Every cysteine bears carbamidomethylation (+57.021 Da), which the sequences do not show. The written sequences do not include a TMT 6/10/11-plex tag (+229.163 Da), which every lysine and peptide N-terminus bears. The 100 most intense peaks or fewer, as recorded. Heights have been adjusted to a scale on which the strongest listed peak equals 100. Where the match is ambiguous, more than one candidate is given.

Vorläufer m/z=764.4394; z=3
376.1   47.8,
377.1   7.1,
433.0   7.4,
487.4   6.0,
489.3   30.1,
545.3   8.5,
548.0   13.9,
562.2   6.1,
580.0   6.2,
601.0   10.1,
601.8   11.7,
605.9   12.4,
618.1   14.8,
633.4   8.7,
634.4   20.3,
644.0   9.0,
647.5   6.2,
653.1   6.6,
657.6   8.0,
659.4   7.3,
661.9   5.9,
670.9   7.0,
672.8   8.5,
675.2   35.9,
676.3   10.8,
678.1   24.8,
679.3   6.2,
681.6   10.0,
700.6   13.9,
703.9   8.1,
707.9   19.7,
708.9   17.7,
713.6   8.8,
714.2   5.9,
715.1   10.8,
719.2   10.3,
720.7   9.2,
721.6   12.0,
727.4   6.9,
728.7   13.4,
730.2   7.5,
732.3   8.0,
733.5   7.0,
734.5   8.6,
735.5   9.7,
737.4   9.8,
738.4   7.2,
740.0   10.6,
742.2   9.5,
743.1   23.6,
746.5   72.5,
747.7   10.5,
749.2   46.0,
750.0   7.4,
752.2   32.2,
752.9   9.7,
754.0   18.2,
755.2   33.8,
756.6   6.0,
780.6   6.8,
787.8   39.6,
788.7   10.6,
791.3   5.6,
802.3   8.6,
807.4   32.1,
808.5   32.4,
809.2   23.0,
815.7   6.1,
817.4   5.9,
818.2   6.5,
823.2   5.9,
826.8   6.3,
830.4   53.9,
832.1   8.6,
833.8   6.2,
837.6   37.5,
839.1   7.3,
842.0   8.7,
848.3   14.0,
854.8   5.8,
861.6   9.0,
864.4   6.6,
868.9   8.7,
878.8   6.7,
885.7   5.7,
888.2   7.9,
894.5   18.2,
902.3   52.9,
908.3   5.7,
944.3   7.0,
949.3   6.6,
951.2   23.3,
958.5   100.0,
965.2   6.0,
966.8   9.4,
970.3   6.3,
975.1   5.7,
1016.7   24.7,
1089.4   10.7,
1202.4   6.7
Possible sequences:
* VIYWANLIDGELGEIK (0.99)
Elemental formula: C102[13C]8H173N21[15N]2O29
Theoretical neutral mass: 2290.2979 Da
Precursor error: -0.7 ppm
Bonds covered: 8 of 15
Neutral mass: 2290.296 Da
Residues whose order the peaks leave open: V1-W4, N6-D9, G10-E11
Explained peaks: b15 2+ = 958.5 | b14 2+ = 902.3 | y1 = 376.1 | b13 2+ = 837.6 | y4 = 675.2 | b12 2+ = 808.5 | b11 2+ = 752.2 | y2 = 489.3 | y3 = 618.1 | y9 2+ or b8 2+ = 601.8 | y4 isotope = 676.3 | y11 2+ = 715.1 | y8 or b7 = 1089.4 | y8 2+ or b7 2+ = 545.3 | b9 2+ = 659.4 | y1 isotope = 377.1 | b4 = 791.3

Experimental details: Material from Mus musculus was analysed. Protease: trypsin. Fragmentation: CID. Low-resolution MS/MS; allow 0.5 m/z on fragment masses.